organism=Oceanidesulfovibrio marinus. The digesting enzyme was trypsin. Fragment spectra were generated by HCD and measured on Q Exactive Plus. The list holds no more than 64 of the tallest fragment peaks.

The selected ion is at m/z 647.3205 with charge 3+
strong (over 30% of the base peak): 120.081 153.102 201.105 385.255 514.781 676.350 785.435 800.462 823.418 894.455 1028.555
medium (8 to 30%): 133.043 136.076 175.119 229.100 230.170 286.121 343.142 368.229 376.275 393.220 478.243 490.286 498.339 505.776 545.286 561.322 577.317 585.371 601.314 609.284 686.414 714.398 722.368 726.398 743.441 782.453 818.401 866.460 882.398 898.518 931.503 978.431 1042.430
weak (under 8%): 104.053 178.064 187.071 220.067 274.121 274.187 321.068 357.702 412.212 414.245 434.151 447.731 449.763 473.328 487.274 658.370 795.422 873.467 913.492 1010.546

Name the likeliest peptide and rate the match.
[TMT6plex]-AADGGLAIC[Carbamidomethyl]C[Carbamidomethyl]LMGM[Oxidation]VR (confident, 98%)

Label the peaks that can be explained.
104.053 (imm(M)); 133.043 (imm(C(cam))); 175.119 (y1); 230.170 (whole tag); 274.187 (y2); 414.245 (y4-CH4SO); 478.243 (y4); 487.274 (b3); 545.286 (y5-CH4SO); 601.314 (b5); 609.284 (y5); 658.370 (y6-CH4SO); 714.398 (b6); 722.368 (y6); 785.435 (b7); 818.401 (y7-CH4SO); 882.398 (y7); 898.518 (b8); 978.431 (y8-CH4SO); 1042.430 (y8)

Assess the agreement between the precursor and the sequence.
The error is +2.4 ppm relative to the theoretical m/z of 647.3190.

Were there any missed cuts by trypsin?
There are none.

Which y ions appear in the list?
y1, y2, y4, y5, y6, y7 and y8.

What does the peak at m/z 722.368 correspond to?
The ion at m/z 722.368 is y6, corresponding to the last 6 residues (LMGMVR), charge 1+.